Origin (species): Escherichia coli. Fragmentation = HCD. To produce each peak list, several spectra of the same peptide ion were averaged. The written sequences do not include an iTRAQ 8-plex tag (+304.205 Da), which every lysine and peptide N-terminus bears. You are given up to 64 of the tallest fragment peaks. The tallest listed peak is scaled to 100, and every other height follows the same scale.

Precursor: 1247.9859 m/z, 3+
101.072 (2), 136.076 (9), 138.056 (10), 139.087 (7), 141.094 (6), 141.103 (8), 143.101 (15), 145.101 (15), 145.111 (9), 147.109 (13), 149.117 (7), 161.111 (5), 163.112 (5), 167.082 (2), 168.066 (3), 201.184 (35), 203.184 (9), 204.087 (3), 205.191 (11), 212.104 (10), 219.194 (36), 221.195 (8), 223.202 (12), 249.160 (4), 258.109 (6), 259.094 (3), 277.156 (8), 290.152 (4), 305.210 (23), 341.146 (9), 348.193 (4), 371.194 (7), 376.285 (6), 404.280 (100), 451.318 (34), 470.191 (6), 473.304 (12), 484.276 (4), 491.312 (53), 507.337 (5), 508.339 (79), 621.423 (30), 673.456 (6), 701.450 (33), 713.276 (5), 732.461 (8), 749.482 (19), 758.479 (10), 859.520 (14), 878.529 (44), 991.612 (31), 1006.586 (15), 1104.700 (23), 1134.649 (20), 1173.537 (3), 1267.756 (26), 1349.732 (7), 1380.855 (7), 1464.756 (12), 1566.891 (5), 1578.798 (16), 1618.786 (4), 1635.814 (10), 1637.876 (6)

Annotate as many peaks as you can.
451.318: y(1); 508.339: y(2); 621.423: y(3); 749.482: y(4); 878.529: y(5); 991.612: y(6); 1104.700: y(7); 1267.756: y(8); 1380.855: y(9); 1566.891: y(11); 404.280: b(1); 491.312: b(2); 701.450: b(4); 758.479: b(5); 859.520: b(6); 1006.586: b(7); 1134.649: b(8); 1349.732: b(10); 1464.756: b(11); 1578.798: b(12); 1635.814: b(13); 732.461: y(4)-NH3; 473.304: b(2)-H2O; 1618.786: b(13)-NH3; 376.285: a(1); 673.456: a(4); 212.104: int(PN); 249.160: int(LY-CO); 258.109: int(EQ); 259.094: int(EE); 277.156: int(LY); 341.146: int(PNE); 348.193: int(ALY); 371.194: int(IEQ); 470.191: int(PNEE); 484.276: int(LIEQ); 101.072: imm. Q; 136.076: imm. Y; 305.210: whole tag

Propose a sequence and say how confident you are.
  VSPIGTFQNTDNGPNEEADALYLIEQLGK (confidence 99%)

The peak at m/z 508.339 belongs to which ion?
m/z 508.339 is due to y(2), that is, the last 2 residues (GK), charge 1+.

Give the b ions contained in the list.
b1, b2, b4, b5, b6, b7, b8, b10, b11, b12 and b13.